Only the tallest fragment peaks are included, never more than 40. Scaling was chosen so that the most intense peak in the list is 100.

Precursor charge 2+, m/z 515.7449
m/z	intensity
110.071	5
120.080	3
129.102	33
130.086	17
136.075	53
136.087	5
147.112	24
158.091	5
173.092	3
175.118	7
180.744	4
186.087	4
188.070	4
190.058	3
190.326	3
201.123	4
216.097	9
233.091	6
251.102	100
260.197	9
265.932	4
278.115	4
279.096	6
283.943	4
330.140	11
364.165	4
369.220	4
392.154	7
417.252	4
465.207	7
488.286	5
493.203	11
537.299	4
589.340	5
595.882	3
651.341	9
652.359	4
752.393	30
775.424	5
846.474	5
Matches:
1. DYTNNYIK - 0.98
Molecular formula: C46H67N11O16 | Monoisotopic mass: 1029.4767 Da | Precursor error: -1.4 ppm | Matched intensity: 74% | Backbone bonds with an ion: 5 of 7 | Neutral mass: 1029.475 Da | Stretches of unproven order: D1-Y2, N5-Y6
Ion assignments:
129.102	y1-H2O
130.086	y1-NH3
136.075	imm(Y)
147.112	y1
216.097	internal TN
251.102	a2
260.197	y2
278.115	internal NY
279.096	b2
330.140	internal TNN
392.154	internal NNY
493.203	internal YTNN
537.299	y4
651.341	y5
752.393	y6

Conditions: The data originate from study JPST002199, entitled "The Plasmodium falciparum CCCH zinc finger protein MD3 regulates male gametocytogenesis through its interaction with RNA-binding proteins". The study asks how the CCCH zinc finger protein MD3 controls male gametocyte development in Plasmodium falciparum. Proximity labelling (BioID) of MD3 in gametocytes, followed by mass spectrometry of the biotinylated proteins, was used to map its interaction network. Recorded for this sample: organism: Plasmodium falciparum. Cleaved with trypsin. Fragmentation mode: HCD.